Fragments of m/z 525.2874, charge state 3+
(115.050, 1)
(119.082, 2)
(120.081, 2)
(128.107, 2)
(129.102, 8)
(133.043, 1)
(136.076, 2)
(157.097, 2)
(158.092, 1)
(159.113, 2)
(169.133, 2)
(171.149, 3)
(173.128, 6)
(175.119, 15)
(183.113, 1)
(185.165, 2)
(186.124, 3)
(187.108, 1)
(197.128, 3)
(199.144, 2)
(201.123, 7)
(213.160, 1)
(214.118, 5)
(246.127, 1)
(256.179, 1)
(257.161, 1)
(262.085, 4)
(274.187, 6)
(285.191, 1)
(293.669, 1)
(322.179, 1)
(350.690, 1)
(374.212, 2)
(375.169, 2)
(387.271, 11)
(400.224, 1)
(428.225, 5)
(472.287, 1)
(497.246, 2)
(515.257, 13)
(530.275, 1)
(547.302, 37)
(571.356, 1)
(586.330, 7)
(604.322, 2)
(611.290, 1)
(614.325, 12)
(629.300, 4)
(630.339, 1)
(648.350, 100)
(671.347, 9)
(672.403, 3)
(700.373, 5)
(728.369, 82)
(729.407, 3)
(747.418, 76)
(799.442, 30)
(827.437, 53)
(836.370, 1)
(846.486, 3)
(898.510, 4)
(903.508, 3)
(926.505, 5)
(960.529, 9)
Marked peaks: 115.050 [internal GG] | 120.081 [b2-NH3++] | 129.102 [internal VG-CO] | 133.043 [immonium C(cam)] | 157.097 [internal VG] | 158.092 [y1-NH3] | 159.113 [internal SV-CO] | 171.149 [internal VV-CO] | 173.128 [internal VT-CO] | 175.119 [y1] | 183.113 [internal VT-H2O] | 185.165 [internal IV-CO] | 187.108 [internal SV] | 199.144 [internal VV] | 201.123 [internal VT] | 213.160 [internal IV] | 214.118 [internal VGG] | 256.179 [b2] | 257.161 [y2-NH3] | 262.085 [internal TC(cam)] | 274.187 [y2] | 374.212 [y6++] | 375.169 [internal TC(cam)I] | 387.271 [y3] | 428.225 [b4] | 497.246 [b5-H2O] | 515.257 [b5] | 530.275 [y4-NH3] | 547.302 [y4] | 586.330 [a6] | 614.325 [b6] | 630.339 [y5-H2O] | 648.350 [y5] | 671.347 [b7] | 700.373 [b14++] | 728.369 [b8] | 729.407 [y6-H2O] | 747.418 [y6] | 799.442 [a9] | 827.437 [b9] | 846.486 [y7] | 898.510 [a10] | 903.508 [y8] | 926.505 [b10] | 960.529 [y9]
Candidate: VRGDSVGGVVTC(cam)IVR (confidence 99%)
Explained intensity: 94%
Bonds covered: 12 of 14

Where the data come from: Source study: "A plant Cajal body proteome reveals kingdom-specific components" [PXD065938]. The sample was prepared from Nicotiana benthamiana. Proteolytic enzyme: trypsin. Fragment peaks have been charge-reduced to 1+ wherever their charge could be determined.